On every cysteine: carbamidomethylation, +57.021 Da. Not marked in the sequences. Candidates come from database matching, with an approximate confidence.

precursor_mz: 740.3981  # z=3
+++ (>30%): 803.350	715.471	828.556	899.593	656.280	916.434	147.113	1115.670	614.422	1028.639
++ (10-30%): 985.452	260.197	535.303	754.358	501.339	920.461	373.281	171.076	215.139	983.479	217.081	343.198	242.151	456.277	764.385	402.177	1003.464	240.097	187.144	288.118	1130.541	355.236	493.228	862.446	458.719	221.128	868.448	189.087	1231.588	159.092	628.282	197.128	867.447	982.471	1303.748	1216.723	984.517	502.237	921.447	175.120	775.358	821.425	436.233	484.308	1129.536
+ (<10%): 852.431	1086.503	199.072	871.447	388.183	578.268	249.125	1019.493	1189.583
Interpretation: M(+15.99)QHSGVFLSTSEALTLQLIK
Confidence: 99%
Modified residues: oxidation on M1; Elemental formula: C98H163N25O31S; Mass error: +2.6 ppm; Intensity explained: 71%; Cleavages seen: 14 of 19; Observed mass: 2218.172 Da; Order not shown by the fragments: M1-V6
Ion assignments:
* 147.113 = y1
* 171.076 = ST-H2O internal
* 187.144 = y3^2
* 189.087 = ST internal
* 197.128 = LT-H2O internal
* 199.072 = SE-H2O internal
* 215.139 = LT internal
* 217.081 = SE internal
* 242.151 = LQ internal
* 260.197 = y2
* 288.118 = SEA internal
* 343.198 = TLQ internal
* 355.236 = LQL internal
* 373.281 = y3
* 402.177 = b7^2
* 458.719 = b8^2
* 484.308 = y4-NH3
* 493.228 = b9-H2O^2
* 501.339 = y4
* 502.237 = b9^2
* 614.422 = y5
* 656.280 = b6
* 715.471 = y6
* 775.358 = a7
* 803.350 = b7
* 828.556 = y7
* 852.431 = b8-CH4SO
* 899.593 = y8
* 916.434 = b8
* 985.452 = b9-H2O
* 1003.464 = b9
* 1028.639 = y9
* 1086.503 = b10-H2O
* 1115.670 = y10
* 1216.723 = y11
* 1303.748 = y12

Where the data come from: Origin (species): Rattus norvegicus. Sample details: strain: Sprague-Dawley; material: liver; treatment: disulfiram; dose: 100 mg/kg body weight; medium: standard diet; time: 12 weeks. Protease used: trypsin. Mass spectrometer Q Exactive, fragmentation HCD.